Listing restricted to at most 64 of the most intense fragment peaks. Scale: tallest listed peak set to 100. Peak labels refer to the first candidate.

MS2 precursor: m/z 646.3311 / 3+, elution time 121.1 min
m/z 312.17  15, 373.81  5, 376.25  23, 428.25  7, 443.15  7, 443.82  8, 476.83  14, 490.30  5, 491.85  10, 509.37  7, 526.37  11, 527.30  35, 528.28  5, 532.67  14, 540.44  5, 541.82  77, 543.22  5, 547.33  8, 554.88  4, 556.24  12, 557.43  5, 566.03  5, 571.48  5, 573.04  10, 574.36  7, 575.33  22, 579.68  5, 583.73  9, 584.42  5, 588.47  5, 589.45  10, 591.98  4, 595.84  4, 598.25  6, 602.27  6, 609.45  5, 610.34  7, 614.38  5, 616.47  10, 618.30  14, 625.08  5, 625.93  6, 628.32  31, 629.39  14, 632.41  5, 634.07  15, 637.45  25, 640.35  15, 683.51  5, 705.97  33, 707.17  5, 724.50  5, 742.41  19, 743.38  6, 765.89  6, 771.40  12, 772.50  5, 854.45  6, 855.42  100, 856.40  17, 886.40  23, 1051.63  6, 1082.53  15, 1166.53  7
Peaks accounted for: 376.25 is y1 +K[TMT6plex] | 527.30 is y2 +C[Trioxidation] | 640.35 is y3 +L | 771.40 is y4 +M | 886.40 is y5 +D | 443.82 is y5++ | 1082.53 is y7 +PV | 541.82 is y7++ | 598.25 is y8++ +I | 742.41 is b4 | 855.42 is b5 +I | 476.83 is b6++ +P | 1051.63 is b7 +V | 526.37 is b7++ | 1166.53 is b8 +D | 583.73 is b8++ | 705.97 is b10++ +ML | 589.45 is y8-H2O++ | 528.28 is y2 iso1 | 743.38 is b4 iso1 | 856.40 is b5 iso1
Hits: {"[TMT6plex]-YGYEIPVDMLC[Trioxidation]K[TMT6plex]": 0.90}
PTMs: a TMT 6/10/11-plex tag on the N-terminus, trioxidation on C11 and a TMT 6/10/11-plex tag on K12 | Theoretical neutral mass: 1935.9728 Da | Mass error: -0.7 ppm | Source protein: Proteasome subunit alpha type-6 (PSMA6, P60900) | Protein positions: 105-116 | Taxon: Homo sapiens | Measured neutral mass: 1935.971 Da

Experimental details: Organism(s): Homo sapiens. Conditions of this sample: fraction: 5. Digestion protease: trypsin. Mass spectrometer Orbitrap Fusion Lumos, fragmentation CID. The fragment scans are low resolution (about ±0.5 m/z).